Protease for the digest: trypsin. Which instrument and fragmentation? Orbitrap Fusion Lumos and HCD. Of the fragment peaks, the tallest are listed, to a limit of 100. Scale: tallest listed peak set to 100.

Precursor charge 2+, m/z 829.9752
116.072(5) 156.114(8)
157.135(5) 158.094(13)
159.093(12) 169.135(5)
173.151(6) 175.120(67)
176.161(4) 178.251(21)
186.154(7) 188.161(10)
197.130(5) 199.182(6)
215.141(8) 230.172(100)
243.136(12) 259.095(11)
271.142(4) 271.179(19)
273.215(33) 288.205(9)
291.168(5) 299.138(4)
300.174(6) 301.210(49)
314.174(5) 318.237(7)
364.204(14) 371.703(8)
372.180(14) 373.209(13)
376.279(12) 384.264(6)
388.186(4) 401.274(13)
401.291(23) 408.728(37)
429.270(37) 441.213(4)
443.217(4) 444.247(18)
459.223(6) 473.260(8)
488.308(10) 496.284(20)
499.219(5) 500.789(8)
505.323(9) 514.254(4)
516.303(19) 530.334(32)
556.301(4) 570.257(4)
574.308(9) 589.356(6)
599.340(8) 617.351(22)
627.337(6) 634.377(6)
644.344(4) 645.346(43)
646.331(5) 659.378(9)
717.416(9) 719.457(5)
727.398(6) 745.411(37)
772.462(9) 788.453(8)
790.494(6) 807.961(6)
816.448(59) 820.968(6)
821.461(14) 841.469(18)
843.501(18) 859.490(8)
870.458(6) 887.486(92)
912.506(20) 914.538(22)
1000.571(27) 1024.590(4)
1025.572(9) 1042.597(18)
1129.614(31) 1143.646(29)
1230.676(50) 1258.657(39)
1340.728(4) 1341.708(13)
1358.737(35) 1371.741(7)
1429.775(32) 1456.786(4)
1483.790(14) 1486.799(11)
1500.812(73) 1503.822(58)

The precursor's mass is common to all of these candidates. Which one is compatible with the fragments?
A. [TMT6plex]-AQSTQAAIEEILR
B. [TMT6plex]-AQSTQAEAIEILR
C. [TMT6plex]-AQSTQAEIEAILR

A ([TMT6plex]-AQSTQAAIEEILR). b and y ions matched to peaks: 23 for A, 19 for B and 17 for C.

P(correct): 99%
Matched peaks:
y1-NH3: 158.094
y1: 175.120
int. IE-CO: 215.141
whole tag: 230.172
int. IE: 243.136
int. EE: 259.095
int. QAA: 271.142
y2-NH3: 271.179
a1: 273.215
y2: 288.205
b1: 301.210
int. AIE: 314.174
int. IEE: 372.180
y3-NH3: 384.264
int. STQA: 388.186
a2: 401.274
y3: 401.291
b2: 429.270
int. AIEE: 443.217
a3: 488.308
b3: 516.303
y4: 530.334
a4: 589.356
b4-H2O: 599.340
b4: 617.351
y5: 659.378
a5: 717.416
b5-H2O: 727.398
b5: 745.411
y6: 772.462
a6: 788.453
b6: 816.448
p-H2O++: 820.968
p-NH3++: 821.461
y7: 843.501
a7: 859.490
b7-NH3: 870.458
b7: 887.486
y8: 914.538
b8: 1000.571
y9-H2O: 1024.590
y9-NH3: 1025.572
y9: 1042.597
b9: 1129.614
y10: 1143.646
y11: 1230.676
b10: 1258.657
y12-H2O: 1340.728
y12-NH3: 1341.708
y12: 1358.737
b11: 1371.741